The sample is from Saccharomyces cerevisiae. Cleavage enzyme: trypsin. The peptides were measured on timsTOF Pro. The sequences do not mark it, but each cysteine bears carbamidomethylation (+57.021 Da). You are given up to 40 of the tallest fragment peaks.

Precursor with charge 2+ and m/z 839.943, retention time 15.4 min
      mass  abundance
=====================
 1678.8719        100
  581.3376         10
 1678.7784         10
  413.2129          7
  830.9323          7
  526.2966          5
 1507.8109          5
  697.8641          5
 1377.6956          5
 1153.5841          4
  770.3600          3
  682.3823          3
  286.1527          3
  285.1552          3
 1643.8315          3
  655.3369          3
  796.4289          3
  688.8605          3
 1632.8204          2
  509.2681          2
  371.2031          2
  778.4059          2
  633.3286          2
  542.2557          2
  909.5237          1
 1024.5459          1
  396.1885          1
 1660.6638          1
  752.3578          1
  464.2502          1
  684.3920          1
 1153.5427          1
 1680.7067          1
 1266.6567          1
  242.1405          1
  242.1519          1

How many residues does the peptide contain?
A total of 15 residues.

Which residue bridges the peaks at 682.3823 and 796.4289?
A gap of 114.0466 fits asparagine (N), residue mass 114.0429.

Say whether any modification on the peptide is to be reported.
No, nothing to report.

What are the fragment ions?
parent 1678.8719
y5 581.3376
b4 413.2129
parent-H2O(2+) 830.9323
b5 526.2966
y13 1507.8109
y12(2+) 697.8641
b13-H2O 1377.6956
y10 1153.5841
b7 770.3600
y6 682.3823
b3 285.1552
b6 655.3369
y7 796.4289
y12-H2O(2+) 688.8605
b5-NH3 509.2681
y3 371.2031
y7-H2O 778.4059
y8 909.5237
y9 1024.5459
b4-NH3 396.1885
b7-H2O 752.3578
y11 1266.6567

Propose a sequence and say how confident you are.
GNLQIEDLNTPISHK
Confidence: 99%

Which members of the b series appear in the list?
b3, b4, b5, b6 and b7.